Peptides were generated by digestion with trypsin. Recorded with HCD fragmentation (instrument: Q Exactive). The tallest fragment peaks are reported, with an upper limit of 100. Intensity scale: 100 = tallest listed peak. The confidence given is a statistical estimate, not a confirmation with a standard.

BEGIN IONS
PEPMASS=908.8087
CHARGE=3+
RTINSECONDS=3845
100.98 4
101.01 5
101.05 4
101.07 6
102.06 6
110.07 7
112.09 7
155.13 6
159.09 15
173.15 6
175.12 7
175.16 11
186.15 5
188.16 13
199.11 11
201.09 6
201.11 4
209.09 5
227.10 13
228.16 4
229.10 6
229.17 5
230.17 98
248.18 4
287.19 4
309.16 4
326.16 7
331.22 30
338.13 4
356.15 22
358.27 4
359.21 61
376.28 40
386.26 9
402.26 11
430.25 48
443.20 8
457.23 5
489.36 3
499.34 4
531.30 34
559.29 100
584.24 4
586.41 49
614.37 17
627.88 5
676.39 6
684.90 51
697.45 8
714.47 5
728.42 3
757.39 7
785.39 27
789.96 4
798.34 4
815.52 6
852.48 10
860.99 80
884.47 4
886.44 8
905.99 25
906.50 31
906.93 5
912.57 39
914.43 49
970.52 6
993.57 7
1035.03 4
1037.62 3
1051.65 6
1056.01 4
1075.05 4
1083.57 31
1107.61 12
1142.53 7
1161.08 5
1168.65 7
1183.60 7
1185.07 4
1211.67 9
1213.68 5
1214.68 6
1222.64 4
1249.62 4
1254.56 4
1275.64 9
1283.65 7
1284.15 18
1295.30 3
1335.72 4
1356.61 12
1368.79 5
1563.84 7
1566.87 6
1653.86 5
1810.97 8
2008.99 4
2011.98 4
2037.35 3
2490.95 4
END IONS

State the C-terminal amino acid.
Lysine (K).

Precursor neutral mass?
2723.404 Da. Working: subtract the proton mass 1.00728 from the m/z, then multiply by 3.

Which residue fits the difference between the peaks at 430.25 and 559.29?
The spacing of 129.04 matches glutamate (E), whose residue mass is 129.04.

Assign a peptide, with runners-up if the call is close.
{"[TMT6plex]-EAEPEEPMVDNWRPTQPLK[TMT6plex]": "very high"}

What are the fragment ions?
[(101.07, "imm(Q)"), (102.06, "imm(E)"), (112.09, "imm(R-17)"), (159.09, "imm(W)"), (199.11, "int. PT"), (201.09, "int. AE"), (201.11, "int. PM-28"), (209.09, "int. EP-18"), (227.10, "int. EP"), (229.10, "int. PM"), (230.17, "cleaved tag"), (331.22, "a1"), (338.13, "int. EPE-18"), (356.15, "int. EPE"), (358.27, "y1-18"), (359.21, "b1"), (376.28, "y1"), (402.26, "a2"), (430.25, "b2"), (443.20, "int. PMVD"), (457.23, "int. NWR"), (489.36, "y2"), (531.30, "a3"), (559.29, "b3"), (584.24, "int. PEEPM"), (586.41, "y3"), (627.88, "y8^2"), (676.39, "y9-17^2"), (684.90, "y9^2"), (697.45, "y4-17"), (714.47, "y4"), (757.39, "a5"), (785.39, "b5"), (815.52, "y5"), (886.44, "a6"), (905.99, "y13^2"), (906.50, "y13^2 isotope"), (906.93, "b13^2"), (912.57, "y6"), (914.43, "b6"), (970.52, "y14^2"), (1035.03, "y15^2"), (1051.65, "y7-17"), (1075.05, "y16-17^2"), (1083.57, "y16^2"), (1142.53, "b8"), (1183.60, "y18^2"), (1356.61, "b10"), (1368.79, "y9"), (1810.97, "y13")]

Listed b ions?
b1, b2, b3, b5, b6, b8, b10 and b13.

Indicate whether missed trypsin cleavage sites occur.
None.

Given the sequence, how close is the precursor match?
The calculated value is m/z 908.8071, and the resulting error is +1.8 ppm.

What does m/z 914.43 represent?
m/z 914.43 represents b6, namely the first 6 residues (EAEPEE), charge 1+.